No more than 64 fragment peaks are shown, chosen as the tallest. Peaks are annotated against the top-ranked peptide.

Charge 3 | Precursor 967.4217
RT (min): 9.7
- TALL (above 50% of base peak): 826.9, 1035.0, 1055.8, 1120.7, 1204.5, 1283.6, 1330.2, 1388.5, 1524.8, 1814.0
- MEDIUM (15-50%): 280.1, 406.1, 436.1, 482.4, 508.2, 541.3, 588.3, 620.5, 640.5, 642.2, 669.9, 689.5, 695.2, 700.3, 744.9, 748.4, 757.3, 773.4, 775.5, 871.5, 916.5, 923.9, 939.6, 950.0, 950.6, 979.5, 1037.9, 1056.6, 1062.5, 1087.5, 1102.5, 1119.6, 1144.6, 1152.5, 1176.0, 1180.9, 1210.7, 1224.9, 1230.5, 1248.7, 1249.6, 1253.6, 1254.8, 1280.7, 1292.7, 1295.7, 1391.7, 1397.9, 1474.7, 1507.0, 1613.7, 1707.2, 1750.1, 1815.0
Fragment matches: 588.3 [y6], 689.5 [y7 +T], 1119.6 [y11], 1248.7 [y12 +E], 757.3 [y14++ +HQ], 1814.0 [y18], 280.1 [b5++], 1087.5 [b11], 1144.6 [b12 +G], 1524.8 [b16], 826.9 [b17++ +Q], 1102.5 [y11-NH3], 541.3 [b5-H2O], 1815.0 [y18 isotope]
Match: KDEGEGAEATVGAGDHQEPGM(+15.99)ETGESAPK
Match probability: 0.90
Modified residues: oxidation on M21 | Molecular formula: C116H182N34O51S | Share of listed intensity explained: 25% | Bonds covered: 9 of 28 | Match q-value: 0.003 | Measured neutral mass: 2899.243 Da

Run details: Enzymatic digestion was performed using trypsin. The measurements were made on LTQ Orbitrap Elite. MS2 resolution: low (0.5 m/z tolerance).